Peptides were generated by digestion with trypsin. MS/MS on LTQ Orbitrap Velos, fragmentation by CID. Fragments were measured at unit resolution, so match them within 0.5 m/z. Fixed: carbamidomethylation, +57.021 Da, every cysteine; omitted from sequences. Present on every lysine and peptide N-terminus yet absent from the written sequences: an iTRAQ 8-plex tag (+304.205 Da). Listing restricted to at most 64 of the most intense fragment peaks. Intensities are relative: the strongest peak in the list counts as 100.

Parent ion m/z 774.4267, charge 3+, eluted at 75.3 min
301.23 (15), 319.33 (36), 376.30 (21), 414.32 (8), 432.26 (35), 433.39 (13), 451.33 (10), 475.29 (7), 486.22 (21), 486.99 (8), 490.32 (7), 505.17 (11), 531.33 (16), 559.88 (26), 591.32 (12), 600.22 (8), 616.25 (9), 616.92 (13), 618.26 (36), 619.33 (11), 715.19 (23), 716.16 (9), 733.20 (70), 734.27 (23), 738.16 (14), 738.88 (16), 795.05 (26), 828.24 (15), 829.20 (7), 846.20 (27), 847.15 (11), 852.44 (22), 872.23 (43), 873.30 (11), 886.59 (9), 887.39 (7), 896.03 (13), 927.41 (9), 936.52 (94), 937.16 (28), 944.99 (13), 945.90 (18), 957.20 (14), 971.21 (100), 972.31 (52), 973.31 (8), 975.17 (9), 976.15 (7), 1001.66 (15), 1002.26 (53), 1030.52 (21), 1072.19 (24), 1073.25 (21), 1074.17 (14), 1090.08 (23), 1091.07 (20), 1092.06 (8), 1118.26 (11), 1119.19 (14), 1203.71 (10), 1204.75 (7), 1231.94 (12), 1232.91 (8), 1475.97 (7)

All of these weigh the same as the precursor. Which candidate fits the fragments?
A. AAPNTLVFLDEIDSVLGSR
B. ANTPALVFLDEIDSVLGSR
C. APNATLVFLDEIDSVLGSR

Best fit: B

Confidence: 99%
Peak identities: 319.33 = y3 | 432.26 = y4 | 433.39 = y4 iso1 | 490.32 = b2 | 531.33 = y5 | 591.32 = b3 | 600.22 = y6-H2O | 616.25 = b9^2+ | 618.26 = y6 | 619.33 = y6 iso1 | 715.19 = y7-H2O | 716.16 = y7-H2O iso1 | 733.20 = y7 | 734.27 = y7 iso1 | 738.16 = b11^2+ | 795.05 = b12^2+ | 828.24 = y8-H2O | 846.20 = y8 | 847.15 = y8 iso1 | 852.44 = b13^2+ | 872.23 = b6 | 873.30 = b6 iso1 | 896.03 = b14^2+ | 936.52 = b15-H2O^2+ | 945.90 = b15^2+ | 971.21 = b7 | 972.31 = b7 iso1 | 975.17 = y9 | 1002.26 = b16^2+ | 1030.52 = b17^2+